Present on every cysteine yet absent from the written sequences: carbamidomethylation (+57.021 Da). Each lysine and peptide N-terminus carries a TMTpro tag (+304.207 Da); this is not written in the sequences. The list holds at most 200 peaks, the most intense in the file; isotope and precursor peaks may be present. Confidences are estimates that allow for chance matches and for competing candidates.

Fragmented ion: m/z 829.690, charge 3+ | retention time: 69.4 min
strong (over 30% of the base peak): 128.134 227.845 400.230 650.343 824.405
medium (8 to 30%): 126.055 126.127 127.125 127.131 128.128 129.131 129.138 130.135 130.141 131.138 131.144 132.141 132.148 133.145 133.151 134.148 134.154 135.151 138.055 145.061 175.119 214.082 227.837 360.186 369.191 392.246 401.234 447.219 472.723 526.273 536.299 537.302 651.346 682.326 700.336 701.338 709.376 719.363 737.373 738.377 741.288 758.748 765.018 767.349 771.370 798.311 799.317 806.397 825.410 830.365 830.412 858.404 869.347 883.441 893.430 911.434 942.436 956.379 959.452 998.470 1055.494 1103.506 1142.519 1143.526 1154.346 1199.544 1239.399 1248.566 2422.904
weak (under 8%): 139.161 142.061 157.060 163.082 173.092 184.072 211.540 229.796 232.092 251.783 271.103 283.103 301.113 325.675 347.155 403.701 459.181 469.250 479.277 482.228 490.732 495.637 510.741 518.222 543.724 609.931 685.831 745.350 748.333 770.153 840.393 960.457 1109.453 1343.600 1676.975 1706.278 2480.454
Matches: {"SSGNSSSSGSGSGSTSAGSSS(ph)PGAR": "confident, 98%"}
Mods: phosphorylation on S21
Taxon: Homo sapiens
Explained peaks: y1 175.119, y4 400.230, y7 741.288, y8 798.311, y9 869.347, y10 956.379, b1 392.246, b2 479.277, b3 536.299, b4 650.343, b5 737.373, b6 824.405, b7 911.434, b8 998.470, b9 1055.494, b10 1142.519, b11 1199.544, b13 1343.600, y5-H3PO4 469.250, y8-H3PO4 700.336, y9-H3PO4 771.370, y10-H3PO4 858.404, y11-H3PO4 959.452, y13-H3PO4 1103.506, b5-H2O 719.363, b6-H2O 806.397, b7-H2O 893.430, a5 709.376, a7 883.441, SG internal 145.061, SSG-H2O internal 214.082, SSG internal 232.092, STSA internal 347.155, tag reporter 126.127, tag reporter 127.125, tag reporter 127.131, tag reporter 128.128, tag reporter 128.134, tag reporter 129.131, tag reporter 129.138, tag reporter 130.135, tag reporter 130.141, tag reporter 131.138, tag reporter 131.144, tag reporter 132.141, tag reporter 132.148, tag reporter 133.145, tag reporter 133.151, tag reporter 134.148, tag reporter 134.154, tag reporter 135.151, y4 13C 401.234, b3 13C 537.302, b4 13C 651.346, y8-H3PO4 13C 701.338, b5 13C 738.377, y8 13C 799.317, b6 13C 825.410, y11-H3PO4 13C 960.457, b10 13C 1143.526

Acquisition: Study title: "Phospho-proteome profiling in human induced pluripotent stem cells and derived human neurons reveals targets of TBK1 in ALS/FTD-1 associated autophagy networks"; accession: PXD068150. The specimen is from Homo sapiens. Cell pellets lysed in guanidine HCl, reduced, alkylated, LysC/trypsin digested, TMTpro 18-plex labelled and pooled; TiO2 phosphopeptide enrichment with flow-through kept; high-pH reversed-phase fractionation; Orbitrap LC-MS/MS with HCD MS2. The sample: method: TMTpro 18-plex, Orbitrap HCD MS2. Peptides were produced with trypsin as the protease. Fragmentation: HCD.